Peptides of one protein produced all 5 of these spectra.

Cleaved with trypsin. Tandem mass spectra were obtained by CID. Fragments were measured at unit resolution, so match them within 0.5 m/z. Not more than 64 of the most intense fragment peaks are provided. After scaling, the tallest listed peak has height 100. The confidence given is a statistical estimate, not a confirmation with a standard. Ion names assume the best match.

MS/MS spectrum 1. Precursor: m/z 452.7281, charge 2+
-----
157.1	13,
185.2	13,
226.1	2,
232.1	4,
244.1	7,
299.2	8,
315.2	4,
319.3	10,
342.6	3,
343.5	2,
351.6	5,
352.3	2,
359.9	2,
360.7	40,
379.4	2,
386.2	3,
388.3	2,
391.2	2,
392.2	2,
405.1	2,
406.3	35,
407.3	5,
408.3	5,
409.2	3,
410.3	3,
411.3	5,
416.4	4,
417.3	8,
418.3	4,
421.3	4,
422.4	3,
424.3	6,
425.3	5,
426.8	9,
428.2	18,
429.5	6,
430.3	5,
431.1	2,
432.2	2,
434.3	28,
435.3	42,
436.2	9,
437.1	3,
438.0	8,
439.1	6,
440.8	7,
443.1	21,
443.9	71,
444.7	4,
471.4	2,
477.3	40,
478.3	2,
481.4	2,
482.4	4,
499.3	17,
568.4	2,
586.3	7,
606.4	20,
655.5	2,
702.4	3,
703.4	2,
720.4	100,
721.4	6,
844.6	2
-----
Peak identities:
157.1	y1-H2O or a2
185.2	b2
232.1	y2
299.2	b3
319.3	y3
360.7	y7 2+
388.3	y4-H2O
406.3	y4
407.3	y4 M+1
410.3	b4-H2O
411.3	b4-NH3
417.3	y8 2+
428.2	b4
443.9	prec-H2O 2+
477.3	y5
478.3	y5 M+1
499.3	b5
586.3	b6
606.4	y6
720.4	y7
721.4	y7 M+1
Interpretation: AINEASSGR (99%)

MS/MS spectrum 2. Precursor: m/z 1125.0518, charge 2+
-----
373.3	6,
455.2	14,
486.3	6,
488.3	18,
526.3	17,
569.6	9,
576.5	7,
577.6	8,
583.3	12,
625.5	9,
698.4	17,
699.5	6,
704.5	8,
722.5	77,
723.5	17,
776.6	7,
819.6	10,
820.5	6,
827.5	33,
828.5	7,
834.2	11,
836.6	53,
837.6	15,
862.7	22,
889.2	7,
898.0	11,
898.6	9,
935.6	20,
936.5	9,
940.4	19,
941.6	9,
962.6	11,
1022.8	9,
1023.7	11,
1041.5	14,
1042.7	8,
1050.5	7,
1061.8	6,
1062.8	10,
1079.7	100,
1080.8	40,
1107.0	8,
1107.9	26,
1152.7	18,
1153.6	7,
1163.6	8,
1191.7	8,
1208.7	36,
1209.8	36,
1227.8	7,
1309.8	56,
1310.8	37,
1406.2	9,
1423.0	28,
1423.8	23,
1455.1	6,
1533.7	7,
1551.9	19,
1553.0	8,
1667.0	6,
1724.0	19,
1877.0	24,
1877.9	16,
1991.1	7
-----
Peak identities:
373.3	y3
488.3	y4
526.3	b5
583.3	b6
625.5	y5
698.4	b7
699.5	b7 M+1
704.5	y6-H2O
722.5	y6
723.5	y6 M+1
776.6	y14 2+
819.6	y7-NH3
820.5	y7-NH3 M+1
827.5	b8
828.5	b8 M+1
834.2	y15 2+
836.6	y7
837.6	y7 M+1
862.7	y16 2+
889.2	y17-H2O 2+
898.0	y17 2+
935.6	y8
936.5	y8 M+1
940.4	b9
941.6	b9 M+1
962.6	y18 2+
1022.8	y9
1023.7	b10-H2O
1041.5	b10
1061.8	y10-H2O
1062.8	y10-NH3
1079.7	y10
1080.8	y10 M+1
1152.7	b11-H2O
1191.7	y11-NH3
1208.7	y11
1227.8	b12
1309.8	y12
1310.8	y12 M+1
1423.0	y13
1423.8	y13 M+1
1551.9	y14
1553.0	y14 M+1
1667.0	y15
1724.0	y16
1877.0	b18
1877.9	b18 M+1
Interpretation: [Gln->pyro-Glu]-QTIEAGDELTEGSVNPHDLLK (99%)

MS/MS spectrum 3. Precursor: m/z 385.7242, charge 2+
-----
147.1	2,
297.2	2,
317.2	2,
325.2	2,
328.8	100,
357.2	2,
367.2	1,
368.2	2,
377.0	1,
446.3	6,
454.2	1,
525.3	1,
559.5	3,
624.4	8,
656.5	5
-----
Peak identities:
147.1	y1
297.2	a4
317.2	y3
325.2	b4
328.8	y6 2+
446.3	y4
525.3	b6
559.5	y5
624.4	b7
656.5	y6
Interpretation: GGPIEAVK (99%)

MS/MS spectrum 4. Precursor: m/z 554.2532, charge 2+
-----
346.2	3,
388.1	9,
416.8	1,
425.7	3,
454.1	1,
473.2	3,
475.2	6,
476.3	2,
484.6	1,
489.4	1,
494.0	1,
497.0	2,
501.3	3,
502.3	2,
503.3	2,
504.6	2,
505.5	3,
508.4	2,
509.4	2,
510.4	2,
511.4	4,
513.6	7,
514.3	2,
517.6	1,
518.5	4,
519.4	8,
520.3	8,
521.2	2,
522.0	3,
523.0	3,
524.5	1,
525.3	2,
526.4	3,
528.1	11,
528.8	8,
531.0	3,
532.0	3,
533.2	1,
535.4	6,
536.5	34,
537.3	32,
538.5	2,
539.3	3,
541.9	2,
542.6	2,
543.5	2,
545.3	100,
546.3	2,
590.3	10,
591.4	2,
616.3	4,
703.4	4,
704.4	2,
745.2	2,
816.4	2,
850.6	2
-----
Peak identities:
346.2	y3
388.1	b3-NH3
475.2	y4
476.3	y4 M+1
501.3	b4-NH3
502.3	b4-NH3 M+1
545.3	prec-H2O 2+
590.3	y5
591.4	y5 M+1
616.3	b5-NH3
703.4	y6
704.4	y6 M+1
816.4	b7-NH3
Interpretation: QEM[Oxidation]LDEAQK (99%)

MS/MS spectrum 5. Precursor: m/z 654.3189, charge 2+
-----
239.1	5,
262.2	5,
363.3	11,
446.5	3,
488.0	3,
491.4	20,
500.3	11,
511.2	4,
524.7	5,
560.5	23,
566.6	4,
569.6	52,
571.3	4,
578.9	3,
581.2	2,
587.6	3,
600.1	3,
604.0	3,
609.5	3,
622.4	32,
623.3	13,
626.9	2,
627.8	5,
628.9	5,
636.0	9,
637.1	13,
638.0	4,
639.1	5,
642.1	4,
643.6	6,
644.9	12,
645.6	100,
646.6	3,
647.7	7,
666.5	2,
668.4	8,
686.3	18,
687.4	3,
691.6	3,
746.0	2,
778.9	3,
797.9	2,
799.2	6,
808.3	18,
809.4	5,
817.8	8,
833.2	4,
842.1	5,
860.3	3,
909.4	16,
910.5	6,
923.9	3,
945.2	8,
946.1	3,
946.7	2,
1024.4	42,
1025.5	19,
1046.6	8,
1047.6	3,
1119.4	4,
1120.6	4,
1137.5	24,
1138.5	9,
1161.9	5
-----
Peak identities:
262.2	y2
363.3	y3
491.4	y4
500.3	b5
560.5	y9-H2O 2+
569.6	y9 2+
622.4	y5
623.3	y5 M+1
645.6	prec-H2O 2+
668.4	b6-H2O
686.3	b6
687.4	b6 M+1
808.3	y6
809.4	y6 M+1
909.4	y7
910.5	y7 M+1
1024.4	y8
1025.5	y8 M+1
1046.6	b9
1047.6	b9 M+1
1137.5	y9
1138.5	y9 M+1
Interpretation: AVIDTWMQTDK (99%)

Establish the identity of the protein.
DNA-directed RNA polymerase subunit beta' (rpoC, A0A1M5ZRN0, Butyrivibrio fibrisolvens).

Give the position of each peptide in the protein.
AINEASSGR (9-17), QEMLDEAQK (669-677), AVIDTWMQTDK (699-709), GGPIEAVK (887-894), QTIEAGDELTEGSVNPHDLLK (1025-1045).

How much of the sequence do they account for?
Covered: 58 of 1242 residues = 5%.